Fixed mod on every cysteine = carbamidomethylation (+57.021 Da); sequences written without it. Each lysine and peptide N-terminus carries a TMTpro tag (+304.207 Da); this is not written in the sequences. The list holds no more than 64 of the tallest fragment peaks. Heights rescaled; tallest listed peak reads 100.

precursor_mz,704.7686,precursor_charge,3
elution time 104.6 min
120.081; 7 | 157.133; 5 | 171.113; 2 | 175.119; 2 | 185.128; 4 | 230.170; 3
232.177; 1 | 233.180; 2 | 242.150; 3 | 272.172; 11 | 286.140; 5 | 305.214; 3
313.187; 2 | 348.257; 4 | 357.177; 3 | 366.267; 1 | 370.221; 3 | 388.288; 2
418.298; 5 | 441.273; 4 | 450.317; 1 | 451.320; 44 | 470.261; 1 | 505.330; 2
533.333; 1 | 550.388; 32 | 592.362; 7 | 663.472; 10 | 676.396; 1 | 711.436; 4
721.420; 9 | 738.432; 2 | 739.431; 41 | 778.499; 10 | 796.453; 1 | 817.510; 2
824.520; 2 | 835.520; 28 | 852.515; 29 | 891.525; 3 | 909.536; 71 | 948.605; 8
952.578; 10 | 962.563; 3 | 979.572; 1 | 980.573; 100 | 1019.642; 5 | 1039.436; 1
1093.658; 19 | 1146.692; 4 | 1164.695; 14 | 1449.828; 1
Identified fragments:
451.320 → y1
550.388 → y2
663.472 → y3
778.499 → y4
835.520 → y5
948.605 → y6
1019.642 → y7
418.298 → b1
505.330 → b2
592.362 → b3
739.431 → b4
852.515 → b5
909.536 → b6
980.573 → b7
1093.658 → b8
1164.695 → b9
1449.828 → b12
817.510 → y5-H2O
721.420 → b4-H2O
891.525 → b6-H2O
962.563 → b7-H2O
1146.692 → b9-H2O
711.436 → a4
824.520 → a5
952.578 → a7
157.133 → int AI-CO
171.113 → int IG
185.128 → int AI
242.150 → int IGA
286.140 → int IGD
313.187 → int GAIA
357.177 → int AIGD
120.081 → immonium F
305.214 → intact tag
Top hit: LSSFIGAIAIGDLVK, very high
Formula: C86[13C]14H168N18[15N]4O26
Monoisotopic mass: 2111.2851 Da
Precursor mass error: -0.5 ppm
Share of listed intensity explained: 92%
Protein match: T-complex protein 1 subunit beta (Cct2, Q5XIM9)
Protein positions: 26-40
Organism: Rattus norvegicus
Observed mass: 2111.284 Da
Order not shown by the fragments: none

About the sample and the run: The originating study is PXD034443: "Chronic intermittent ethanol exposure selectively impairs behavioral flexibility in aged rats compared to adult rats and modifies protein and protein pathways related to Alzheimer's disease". The specimen is from Rattus norvegicus. The digest was prepared with trypsin. The data come from Q Exactive HF.